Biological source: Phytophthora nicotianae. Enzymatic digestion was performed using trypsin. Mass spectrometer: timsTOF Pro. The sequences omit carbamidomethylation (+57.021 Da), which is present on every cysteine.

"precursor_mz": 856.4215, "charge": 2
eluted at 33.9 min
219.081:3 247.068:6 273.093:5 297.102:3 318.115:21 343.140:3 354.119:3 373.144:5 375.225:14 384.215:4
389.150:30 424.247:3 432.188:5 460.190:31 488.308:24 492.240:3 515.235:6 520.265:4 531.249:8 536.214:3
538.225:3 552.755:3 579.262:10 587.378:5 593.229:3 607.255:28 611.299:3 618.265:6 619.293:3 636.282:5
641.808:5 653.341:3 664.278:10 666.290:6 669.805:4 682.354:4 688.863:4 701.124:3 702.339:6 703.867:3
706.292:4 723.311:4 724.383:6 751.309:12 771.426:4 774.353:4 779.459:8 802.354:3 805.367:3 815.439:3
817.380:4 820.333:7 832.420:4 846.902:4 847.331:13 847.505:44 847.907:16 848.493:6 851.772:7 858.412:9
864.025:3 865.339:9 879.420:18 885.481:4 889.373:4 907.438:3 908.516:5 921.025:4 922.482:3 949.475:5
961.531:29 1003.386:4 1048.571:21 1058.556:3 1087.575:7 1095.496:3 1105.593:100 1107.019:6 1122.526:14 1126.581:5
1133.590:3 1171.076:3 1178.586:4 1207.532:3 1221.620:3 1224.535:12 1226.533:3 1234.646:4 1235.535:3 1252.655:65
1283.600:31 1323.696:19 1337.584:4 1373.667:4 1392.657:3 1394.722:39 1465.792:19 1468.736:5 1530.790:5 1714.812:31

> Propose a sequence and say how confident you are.
1) DMAAAFGSNPYVIVEK: very high

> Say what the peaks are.
y10 1105.593 | y11 1252.655 | y7 847.505 | y13 1394.722 | b5 460.190 | b4 389.150 | y8 961.531 | b6 607.255 | y4 488.308 | y9 1048.571 | b3 318.115 | y14 1465.792 | y12 1323.696 | precursor-NH3++ 847.907 | y3 375.225 | b9-H2O 847.331 | b12 1224.535 | b8 751.309 | b7 664.278 | a6 579.262 | y10-H2O 1087.575 | y14-H2O++ 724.383 | a7 636.282 | y5 587.378 | y13-H2O++ 688.863 | y11-H2O 1234.646 | a8 723.311 | a2 219.081 | y12-H2O++ 653.341